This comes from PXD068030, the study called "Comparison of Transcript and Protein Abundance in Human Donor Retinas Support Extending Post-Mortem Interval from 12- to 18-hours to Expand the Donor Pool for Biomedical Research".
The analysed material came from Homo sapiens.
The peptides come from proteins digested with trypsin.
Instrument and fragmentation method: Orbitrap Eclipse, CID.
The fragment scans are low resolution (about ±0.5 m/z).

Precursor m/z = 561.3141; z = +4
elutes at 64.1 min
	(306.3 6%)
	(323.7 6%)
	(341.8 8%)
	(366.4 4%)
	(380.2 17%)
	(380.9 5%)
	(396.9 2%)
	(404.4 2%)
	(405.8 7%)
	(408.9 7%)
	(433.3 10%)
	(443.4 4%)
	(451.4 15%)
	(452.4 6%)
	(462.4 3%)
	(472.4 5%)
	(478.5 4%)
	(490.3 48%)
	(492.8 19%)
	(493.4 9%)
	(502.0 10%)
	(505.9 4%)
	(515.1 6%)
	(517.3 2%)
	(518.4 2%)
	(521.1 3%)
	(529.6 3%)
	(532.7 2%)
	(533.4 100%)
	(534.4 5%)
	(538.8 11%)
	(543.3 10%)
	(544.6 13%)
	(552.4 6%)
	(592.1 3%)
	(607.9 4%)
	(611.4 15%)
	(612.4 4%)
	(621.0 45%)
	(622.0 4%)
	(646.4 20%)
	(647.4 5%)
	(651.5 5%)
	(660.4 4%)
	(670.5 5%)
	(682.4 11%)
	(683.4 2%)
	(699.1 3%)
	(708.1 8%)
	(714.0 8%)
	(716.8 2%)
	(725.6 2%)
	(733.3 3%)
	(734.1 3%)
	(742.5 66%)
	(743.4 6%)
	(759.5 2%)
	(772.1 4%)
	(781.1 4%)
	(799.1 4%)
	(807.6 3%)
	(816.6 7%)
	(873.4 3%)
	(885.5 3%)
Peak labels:
451.4 → y1 +K[TMTpro]
611.4 → y2 +C[Carbamidomethyl]
682.4 → y3 +A
341.8 → y3++
621.0 → y8++
670.5 → y9++ +V
714.0 → y10++ +S
742.5 → y11++ +G
799.1 → y12++ +I
404.4 → b1 +[TMTpro]-V
518.4 → b2 +N
646.4 → b3 +Q
759.5 → b4 +I
380.2 → b4++
502.0 → b7++ +GSV
433.3 → y1-H2O
492.8 → b7-H2O++
543.3 → b8-H2O++
708.1 → b11-H2O++
490.3 → a2
452.4 → y1 isotope
612.4 → y2 isotope
647.4 → b3 isotope
683.4 → y3 isotope
Suggested sequence: [TMTpro]-VNQIGSVTESLQAC[Carbamidomethyl]K[TMTpro] [likely]; else [TMTpro]-VNQIGSVTESIQAC[Carbamidomethyl]K[TMTpro] [unlikely]
I/L variants: identical fragment masses.
Neutral mass: 2241.227 Da